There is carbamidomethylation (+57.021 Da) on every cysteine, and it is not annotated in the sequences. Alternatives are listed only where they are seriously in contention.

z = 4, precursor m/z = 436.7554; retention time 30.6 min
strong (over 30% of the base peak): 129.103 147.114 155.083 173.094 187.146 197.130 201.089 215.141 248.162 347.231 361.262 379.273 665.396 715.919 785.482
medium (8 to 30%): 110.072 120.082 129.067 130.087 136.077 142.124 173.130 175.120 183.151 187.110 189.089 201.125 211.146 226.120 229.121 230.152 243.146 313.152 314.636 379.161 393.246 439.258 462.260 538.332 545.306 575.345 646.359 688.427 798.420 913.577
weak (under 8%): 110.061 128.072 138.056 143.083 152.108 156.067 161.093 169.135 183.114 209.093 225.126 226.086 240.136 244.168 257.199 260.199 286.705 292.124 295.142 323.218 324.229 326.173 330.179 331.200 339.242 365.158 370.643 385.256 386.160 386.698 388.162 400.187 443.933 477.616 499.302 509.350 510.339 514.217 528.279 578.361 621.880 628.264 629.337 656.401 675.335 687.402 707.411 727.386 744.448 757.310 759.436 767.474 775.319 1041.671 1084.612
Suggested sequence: AEITSSNKKPILDVTK
Reliability: very high
PTMs: none | Molecular formula: C76H134N20O26 | Monoisotopic mass: 1742.9778 Da | Error: +8.4 ppm | Intensity explained: 46% | Bonds covered: 14 of 15 | Taxon: Homo sapiens | Measured neutral mass: 1742.992 Da | Order taken from the database: A1-E2
Matched peaks:
129.103: y1-H2O
130.087: y1-NH3
147.114: y1
173.094: a2
201.089: b2
230.152: y2-H2O
248.162: y2
324.229: internal PIL
330.179: internal SNK
339.242: internal KPI
347.231: y3
393.246: y7^2+
439.258: internal PILD
443.933: y12^3+
462.260: y4
477.616: y13^3+
538.332: internal PILDV
575.345: y5
578.361: y10^2+
621.880: y11^2+
665.396: y12^2+
688.427: y6
707.411: y13-NH3^2+
715.919: y13^2+
767.474: y7-H2O
785.482: y7
913.577: y8
1041.671: y9

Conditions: The sample analysed here came from Homo sapiens. The protease used was trypsin. MS2 fragmentation method: HCD.